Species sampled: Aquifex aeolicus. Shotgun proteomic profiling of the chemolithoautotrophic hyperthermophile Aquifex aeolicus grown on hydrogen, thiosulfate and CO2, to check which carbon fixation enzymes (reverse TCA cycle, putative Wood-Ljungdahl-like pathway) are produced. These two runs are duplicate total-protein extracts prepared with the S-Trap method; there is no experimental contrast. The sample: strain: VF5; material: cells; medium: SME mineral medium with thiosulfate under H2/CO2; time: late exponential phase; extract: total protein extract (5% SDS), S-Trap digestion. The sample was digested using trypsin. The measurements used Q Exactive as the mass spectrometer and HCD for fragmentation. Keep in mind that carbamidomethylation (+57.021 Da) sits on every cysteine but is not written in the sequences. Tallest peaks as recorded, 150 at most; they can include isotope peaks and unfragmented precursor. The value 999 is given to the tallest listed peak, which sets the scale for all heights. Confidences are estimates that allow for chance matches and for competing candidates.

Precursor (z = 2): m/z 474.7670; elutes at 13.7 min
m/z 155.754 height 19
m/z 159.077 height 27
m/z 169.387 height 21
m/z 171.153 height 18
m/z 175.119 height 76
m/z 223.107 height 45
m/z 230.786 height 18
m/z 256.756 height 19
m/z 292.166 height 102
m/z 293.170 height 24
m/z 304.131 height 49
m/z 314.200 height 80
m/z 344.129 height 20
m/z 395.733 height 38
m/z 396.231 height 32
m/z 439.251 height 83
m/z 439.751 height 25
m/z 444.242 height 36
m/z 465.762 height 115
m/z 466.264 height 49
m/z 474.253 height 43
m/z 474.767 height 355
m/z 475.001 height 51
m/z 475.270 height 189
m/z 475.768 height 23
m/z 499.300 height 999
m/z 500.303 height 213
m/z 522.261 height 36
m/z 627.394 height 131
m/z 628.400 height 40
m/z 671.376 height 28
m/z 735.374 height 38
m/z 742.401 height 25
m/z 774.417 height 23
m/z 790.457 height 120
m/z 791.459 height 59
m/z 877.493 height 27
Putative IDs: {"ASYKPQVR": 0.99}
Mods: none
Error: +0.6 ppm
Share of listed intensity explained: 87%
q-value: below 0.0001
Protein match: ATP synthase gamma chain (atpG, O67829)
Precursor neutral mass: 947.519 Da
Assigned peaks: 175.12 y1, 499.30 y4, 627.39 y5, 314.20 y5++, 790.46 y6, 395.73 y6++, 877.49 y7, 439.25 y7++, 159.08 b2, 774.42 b7, 304.13 b3-H2O, 465.76 prec-H2O++, 474.77 prec++, 292.17 int. YK, 293.17 int. YK isotope, 396.23 y6++ isotope, 439.75 y7++ isotope, 466.26 prec-H2O++ isotope, 475.27 prec++ isotope, 475.77 prec++ 2nd isotope, 500.30 y4 isotope, 628.40 y5 isotope, 791.46 y6 isotope